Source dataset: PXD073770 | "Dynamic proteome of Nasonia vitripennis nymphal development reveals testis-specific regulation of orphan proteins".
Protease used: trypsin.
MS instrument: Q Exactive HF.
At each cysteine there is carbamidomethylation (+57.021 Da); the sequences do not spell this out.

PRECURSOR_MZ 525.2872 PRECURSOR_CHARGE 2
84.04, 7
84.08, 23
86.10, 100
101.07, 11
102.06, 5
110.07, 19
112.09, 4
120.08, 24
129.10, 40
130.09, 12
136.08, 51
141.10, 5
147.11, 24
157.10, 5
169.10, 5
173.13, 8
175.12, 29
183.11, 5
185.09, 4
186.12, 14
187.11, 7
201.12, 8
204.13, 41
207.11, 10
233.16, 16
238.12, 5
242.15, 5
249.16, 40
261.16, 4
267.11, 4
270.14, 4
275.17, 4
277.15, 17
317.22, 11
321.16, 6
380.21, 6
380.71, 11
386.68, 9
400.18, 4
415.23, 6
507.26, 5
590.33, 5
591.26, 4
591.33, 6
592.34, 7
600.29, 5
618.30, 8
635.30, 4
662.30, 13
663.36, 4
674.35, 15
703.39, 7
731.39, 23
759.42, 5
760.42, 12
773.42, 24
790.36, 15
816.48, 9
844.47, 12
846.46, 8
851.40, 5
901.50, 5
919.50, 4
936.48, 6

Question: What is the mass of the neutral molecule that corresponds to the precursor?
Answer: The expression (m/z − 1.00728) × 2 evaluates to 1048.560 Da.

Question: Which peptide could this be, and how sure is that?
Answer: {"IYVGDQVQK": "very high"}

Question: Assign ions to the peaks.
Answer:
86.10,immonium L/I
136.08,immonium Y
129.10,y1-H2O
249.16,a2
147.11,y1
84.08,immonium K-NH3
277.15,b2
674.35,y6
130.09,y1-NH3
101.07,immonium Q
84.04,immonium Q-NH3
936.48,y8
600.29,y5-NH3
275.17,y2
400.18,int VGDQ

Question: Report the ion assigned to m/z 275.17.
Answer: It is y2 at m/z 275.17: the last 2 residues (QK), charge 1+.

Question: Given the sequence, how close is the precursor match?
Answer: The m/z should be 525.2849 in theory, so the error is +4.3 ppm.